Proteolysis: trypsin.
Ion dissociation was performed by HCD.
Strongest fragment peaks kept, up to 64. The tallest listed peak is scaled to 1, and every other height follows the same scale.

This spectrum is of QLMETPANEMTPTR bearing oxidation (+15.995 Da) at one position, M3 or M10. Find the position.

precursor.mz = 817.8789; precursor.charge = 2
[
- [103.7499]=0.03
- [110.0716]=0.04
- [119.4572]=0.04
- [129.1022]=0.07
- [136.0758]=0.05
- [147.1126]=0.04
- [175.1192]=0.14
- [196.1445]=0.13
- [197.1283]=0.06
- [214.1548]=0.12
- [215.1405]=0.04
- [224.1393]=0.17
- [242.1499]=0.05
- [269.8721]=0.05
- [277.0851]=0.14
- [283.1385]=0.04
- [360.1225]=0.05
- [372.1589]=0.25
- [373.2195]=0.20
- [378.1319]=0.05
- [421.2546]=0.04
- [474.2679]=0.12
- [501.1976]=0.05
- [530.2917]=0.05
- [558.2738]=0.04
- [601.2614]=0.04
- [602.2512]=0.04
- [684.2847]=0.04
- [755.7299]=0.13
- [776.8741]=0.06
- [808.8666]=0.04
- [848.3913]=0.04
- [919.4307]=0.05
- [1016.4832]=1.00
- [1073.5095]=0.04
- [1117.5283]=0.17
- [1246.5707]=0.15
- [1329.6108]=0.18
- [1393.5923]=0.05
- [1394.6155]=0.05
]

Assigned site M3: QLM[Oxidation]ETPANEMTPTR. Agreement with y9+ at 1016.4832, y10+ at 1117.5283 and y11+ at 1246.5707 is found for M3 but not for M10.

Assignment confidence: 99%
Annotated peaks: 175.1192: y1+, 214.1548: a2+, 224.1393: b2-H2O+, 242.1499: b2+, 277.0851: internal-M[Oxidation]E, 283.1385: internal-PAN, 360.1225: internal-M[Oxidation]ET-H2O, 372.1589: b3-NH3+, 373.2195: y3+, 378.1319: internal-M[Oxidation]ET, 474.2679: y4+, 501.1976: b4-NH3+, 601.2614: b5-H2O+, 602.2512: b5-NH3+, 808.8666: precursor-H2O++, 848.3913: y7+, 919.4307: y8+, 1016.4832: y9+, 1117.5283: y10+, 1246.5707: y11+, 1329.6108: y12-CH4SO+